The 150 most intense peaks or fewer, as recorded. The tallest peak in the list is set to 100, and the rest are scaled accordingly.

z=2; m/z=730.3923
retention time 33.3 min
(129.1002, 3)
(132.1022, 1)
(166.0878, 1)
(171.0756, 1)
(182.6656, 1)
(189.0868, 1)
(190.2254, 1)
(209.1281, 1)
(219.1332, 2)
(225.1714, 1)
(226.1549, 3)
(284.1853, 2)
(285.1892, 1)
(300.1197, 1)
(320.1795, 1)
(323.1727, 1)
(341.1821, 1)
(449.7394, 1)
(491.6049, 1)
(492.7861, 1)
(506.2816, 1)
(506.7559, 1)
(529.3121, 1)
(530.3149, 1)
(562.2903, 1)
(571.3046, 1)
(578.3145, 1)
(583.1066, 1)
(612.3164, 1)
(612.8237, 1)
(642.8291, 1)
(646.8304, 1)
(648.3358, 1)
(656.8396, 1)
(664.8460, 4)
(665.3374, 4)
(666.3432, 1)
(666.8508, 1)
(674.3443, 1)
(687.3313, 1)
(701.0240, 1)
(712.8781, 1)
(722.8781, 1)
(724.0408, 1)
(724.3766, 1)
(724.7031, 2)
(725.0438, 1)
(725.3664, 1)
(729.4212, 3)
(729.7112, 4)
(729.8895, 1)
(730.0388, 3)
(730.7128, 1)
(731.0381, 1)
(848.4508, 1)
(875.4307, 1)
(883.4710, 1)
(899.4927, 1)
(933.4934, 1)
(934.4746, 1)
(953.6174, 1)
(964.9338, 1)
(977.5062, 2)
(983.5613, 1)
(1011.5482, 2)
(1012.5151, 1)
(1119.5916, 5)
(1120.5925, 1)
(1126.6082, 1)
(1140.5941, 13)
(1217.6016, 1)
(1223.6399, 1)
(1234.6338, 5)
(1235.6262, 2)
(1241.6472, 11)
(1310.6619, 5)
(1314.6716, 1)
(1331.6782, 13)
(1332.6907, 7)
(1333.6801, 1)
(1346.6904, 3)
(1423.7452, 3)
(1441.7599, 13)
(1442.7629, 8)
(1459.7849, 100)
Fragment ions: 132.1022 -> y1 +L; 219.1332 -> y2 +S; 320.1795 -> y3 +T; 933.4934 -> y8; 1119.5916 -> y10 +SV; 1234.6338 -> y11 +D; 1331.6782 -> y12 +P; 226.1549 -> b2 +KP; 341.1821 -> b3 +D; 449.7394 -> b8^2+; 1011.5482 -> b9 +L; 506.2816 -> b9^2+; 1140.5941 -> b10 +E; 1241.6472 -> b11 +T; 664.8460 -> b12^2+ +S; 1217.6016 -> y11-NH3; 1314.6716 -> y12-NH3; 209.1281 -> b2-NH3; 323.1727 -> b3-H2O; 562.2903 -> b10-NH3^2+; 1223.6399 -> b11-H2O; 612.3164 -> b11-H2O^2+; 612.8237 -> b11-NH3^2+; 1310.6619 -> b12-H2O; 983.5613 -> a9; 300.1197 -> int(PDS); 1120.5925 -> y10 iso1; 1332.6907 -> y12 iso1
Candidate: KPDSVRSQLETSL
ID confidence: 99%
Calculated monoisotopic mass: 1458.7678 Da; Mass error: +1.5 ppm; Intensity explained: 31%; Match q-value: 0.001; Neutral mass: 1458.770 Da; Residues whose order the peaks leave open: S4-V5, R6-Q8

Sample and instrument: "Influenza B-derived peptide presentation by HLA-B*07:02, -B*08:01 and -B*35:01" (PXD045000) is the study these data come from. The sample material stems from Homo sapiens. Experimental condition: strain: C1R.B*07:02; material: B-lymphoblastoid cells; genotype: transfected with HLA-B*07:02; treatment: uninfected; extract: HLA class I peptides immunopurified with W6/32 antibody; fraction: pool 5. Take into account that no protease digestion was applied to these peptides. Data were collected on Q Exactive.